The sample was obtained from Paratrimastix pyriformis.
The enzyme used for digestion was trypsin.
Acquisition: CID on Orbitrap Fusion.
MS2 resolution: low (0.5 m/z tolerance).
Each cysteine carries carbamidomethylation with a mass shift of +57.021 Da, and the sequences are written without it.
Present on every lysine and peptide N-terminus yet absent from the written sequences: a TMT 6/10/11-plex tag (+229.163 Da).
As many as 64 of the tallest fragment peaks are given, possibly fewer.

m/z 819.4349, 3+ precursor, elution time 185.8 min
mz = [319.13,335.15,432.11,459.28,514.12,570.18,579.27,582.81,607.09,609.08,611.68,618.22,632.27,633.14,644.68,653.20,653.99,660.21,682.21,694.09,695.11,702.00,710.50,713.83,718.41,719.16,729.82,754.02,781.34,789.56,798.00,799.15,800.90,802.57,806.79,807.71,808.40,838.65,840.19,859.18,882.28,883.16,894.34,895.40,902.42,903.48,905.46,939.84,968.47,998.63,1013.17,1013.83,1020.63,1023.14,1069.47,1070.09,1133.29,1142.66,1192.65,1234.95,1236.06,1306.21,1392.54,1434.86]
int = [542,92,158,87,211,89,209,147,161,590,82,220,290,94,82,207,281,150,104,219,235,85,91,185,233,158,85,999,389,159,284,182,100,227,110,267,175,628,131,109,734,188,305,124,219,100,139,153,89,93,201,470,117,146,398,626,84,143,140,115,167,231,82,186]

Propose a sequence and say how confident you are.
LTYGQLDTLAEQLSDFLGSR
Est. probability: 99%

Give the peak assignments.
882.28 b14++; 838.65 b13++; 319.13 y3; 1069.47 b17++; 781.34 y7; 894.34 y8; 579.27 y5; 1013.17 b16++; 1434.86 b11; 432.11 y4; 905.46 b6; 895.40 y8 isotope; 1020.63 b7; 611.68 y11++

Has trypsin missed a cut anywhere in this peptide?
Missed sites: 0.

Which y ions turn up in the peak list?
y3, y4, y5, y7, y8 and y11.

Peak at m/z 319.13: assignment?
That peak, m/z 319.13, is y3: the last 3 residues (GSR), charge 1+.

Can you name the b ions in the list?
b6, b7, b11, b13, b14, b16 and b17.